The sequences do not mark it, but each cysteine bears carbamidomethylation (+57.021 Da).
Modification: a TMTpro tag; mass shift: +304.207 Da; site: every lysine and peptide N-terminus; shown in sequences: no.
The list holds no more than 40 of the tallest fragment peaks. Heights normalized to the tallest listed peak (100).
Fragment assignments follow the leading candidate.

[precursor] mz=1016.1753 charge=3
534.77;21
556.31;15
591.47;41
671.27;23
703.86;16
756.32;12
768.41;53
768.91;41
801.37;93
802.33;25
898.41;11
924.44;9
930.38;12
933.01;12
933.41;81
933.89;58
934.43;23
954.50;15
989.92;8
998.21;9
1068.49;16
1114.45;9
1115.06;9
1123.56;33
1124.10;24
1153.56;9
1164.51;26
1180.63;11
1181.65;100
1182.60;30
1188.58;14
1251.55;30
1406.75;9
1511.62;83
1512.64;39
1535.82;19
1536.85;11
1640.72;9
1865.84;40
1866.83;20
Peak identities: 534.77: b(7)²⁺, 556.31: b(2), 591.47: b(8)²⁺, 671.27: b(3), 703.86: b(10)²⁺, 756.32: y(13)²⁺, 768.41: b(11)²⁺, 801.37: y(7), 802.33: y(7) 13C, 898.41: b(13)²⁺, 924.44: y(16)-H2O²⁺, 930.38: y(8), 933.01: b(14)-H2O²⁺, 933.41: y(16)²⁺, 954.50: b(6), 989.92: y(17)²⁺, 1068.49: b(7), 1114.45: b(17)-H2O²⁺, 1123.56: b(17)²⁺, 1153.56: a(8), 1164.51: y(10), 1181.65: b(8), 1182.60: b(8) 13C, 1188.58: y(21)²⁺, 1251.55: y(11), 1406.75: b(10), 1511.62: y(13), 1512.64: y(13) 13C, 1535.82: b(11), 1536.85: b(11) 13C, 1640.72: y(14), 1865.84: y(16), 1866.83: y(16) 13C
Candidate: NHN[Deamidated]GLLNLPQEPYSFSEPAQQAMR
Confidence: 0.90
PTMs: deamidation on N3; Molecular formula: C127[13C]7H205N35[15N]2O42S; Theoretical neutral mass: 3045.4939 Da; Cleavages seen: 11 of 23; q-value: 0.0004; Order taken from the database: N1-H2, G4-L6, P9-Q10, P12-Y13, F15-S16, P18-R24

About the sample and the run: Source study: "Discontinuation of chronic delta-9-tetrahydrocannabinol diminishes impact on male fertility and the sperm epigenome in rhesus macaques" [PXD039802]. Biological source: Macaca mulatta. Recorded for this sample: run type: fraction series; material: seminal fluid; mixed conditions: pre-THC, moderate THC, heavy THC and post-discontinuation samples plus pooled reference. The proteins were cleaved with trypsin. Recorded on Orbitrap Fusion. MS2 resolution: low (0.5 m/z tolerance).